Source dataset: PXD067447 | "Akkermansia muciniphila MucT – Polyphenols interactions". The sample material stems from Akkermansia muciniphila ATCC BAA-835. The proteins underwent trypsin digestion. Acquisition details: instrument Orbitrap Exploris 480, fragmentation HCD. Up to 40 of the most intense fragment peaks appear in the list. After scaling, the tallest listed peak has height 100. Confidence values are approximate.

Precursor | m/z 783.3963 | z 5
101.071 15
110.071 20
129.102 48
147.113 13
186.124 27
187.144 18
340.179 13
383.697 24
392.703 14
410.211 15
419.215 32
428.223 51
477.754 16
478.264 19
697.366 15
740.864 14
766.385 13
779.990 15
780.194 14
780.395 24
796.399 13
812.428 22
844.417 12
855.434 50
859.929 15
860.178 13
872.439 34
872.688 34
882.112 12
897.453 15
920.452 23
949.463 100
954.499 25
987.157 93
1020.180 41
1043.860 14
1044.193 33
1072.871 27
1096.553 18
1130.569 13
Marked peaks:
147.113  y1 +K
478.264  y4 +PYA
796.399  y7 +GFN
897.453  y8 +T
844.417  y21³⁺
882.112  y22³⁺ +I
920.452  y23³⁺ +D
949.463  y24³⁺ +S
987.157  y25³⁺ +I
1020.180  y26³⁺ +V
1043.860  y27³⁺ +A
1072.871  y28³⁺ +S
1096.553  y29³⁺ +A
428.223  b5
697.366  b8 +PTA
392.703  b9²⁺ +S
855.434  b10 +A
954.499  b11 +V
477.754  b11²⁺
129.102  y1-H2O
410.211  b5-H2O
340.179  b8-H2O²⁺
766.385  b9-H2O
383.697  b9-H2O²⁺
419.215  b10-H2O²⁺
101.071  a2
779.990  precursor-NH3⁵⁺
186.124  internal-GK
110.071  imm H
780.194  precursor-NH3⁵⁺ isotope
780.395  precursor-NH3⁵⁺ 2nd isotope
1044.193  y27³⁺ isotope
ID: GAGKNPTASAVISDIITAMRESRYPEYHTGFNPYAK (90%)
PTMs: none | Calculated mass: 3911.9265 Da | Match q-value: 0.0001 | Species: Akkermansia muciniphila | Measured neutral mass: 3911.945 Da